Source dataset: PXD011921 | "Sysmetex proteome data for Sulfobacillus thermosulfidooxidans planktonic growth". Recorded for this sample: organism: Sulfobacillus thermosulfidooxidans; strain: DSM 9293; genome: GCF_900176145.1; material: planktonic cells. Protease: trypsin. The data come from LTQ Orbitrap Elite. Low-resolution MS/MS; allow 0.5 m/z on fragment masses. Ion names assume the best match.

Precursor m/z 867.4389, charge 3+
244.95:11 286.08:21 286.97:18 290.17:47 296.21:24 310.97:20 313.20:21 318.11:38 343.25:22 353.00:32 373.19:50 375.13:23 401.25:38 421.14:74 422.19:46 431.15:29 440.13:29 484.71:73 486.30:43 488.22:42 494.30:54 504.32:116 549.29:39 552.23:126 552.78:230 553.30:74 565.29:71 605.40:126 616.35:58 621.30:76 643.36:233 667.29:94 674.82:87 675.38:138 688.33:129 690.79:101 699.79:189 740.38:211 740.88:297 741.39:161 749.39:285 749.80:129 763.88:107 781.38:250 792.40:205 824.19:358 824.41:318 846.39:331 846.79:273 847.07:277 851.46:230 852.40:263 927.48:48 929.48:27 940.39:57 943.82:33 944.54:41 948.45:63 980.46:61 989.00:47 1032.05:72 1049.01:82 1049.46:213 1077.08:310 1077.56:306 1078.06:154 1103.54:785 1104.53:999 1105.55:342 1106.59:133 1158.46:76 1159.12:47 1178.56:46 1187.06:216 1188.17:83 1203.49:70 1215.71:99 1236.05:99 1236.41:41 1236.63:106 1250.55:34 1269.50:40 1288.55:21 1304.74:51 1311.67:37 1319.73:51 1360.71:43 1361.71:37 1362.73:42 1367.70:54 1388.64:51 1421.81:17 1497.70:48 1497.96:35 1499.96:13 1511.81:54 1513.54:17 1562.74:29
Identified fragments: 504.32 is y4; 1360.71 is y13; 1187.06 is y23^2; 824.19 is y24^3; 286.08 is b3; 699.79 is b14^2; 927.48 is b18^2; 1049.46 is b21^2; 486.30 is y4-H2O; 643.36 is y12-H2O^2; 431.15 is b4-H2O; 488.22 is b5-H2O; 688.33 is b7-H2O; 690.79 is b14-H2O^2; 792.40 is a8; 552.23 is y10^2 or b11^2; 740.38 is b15-H2O^2 or y14-H2O^2; 749.39 is y14^2 or b15^2; 1103.54 is y10 or b11; 1361.71 is y13 iso1
Matches:
1. MPGYGTVNLGLHGTVPMQGSVPM[Oxidation]LK [85%]
2. none of these [15%]
PTMs: oxidation on M23; Theoretical neutral mass: 2599.2961 Da; Backbone bonds with an ion: 7 of 24; Precursor neutral mass: 2599.295 Da; Stretches of unproven order: Y4-H12, G13-T14, V15-Q18, G19-V21, P22-K25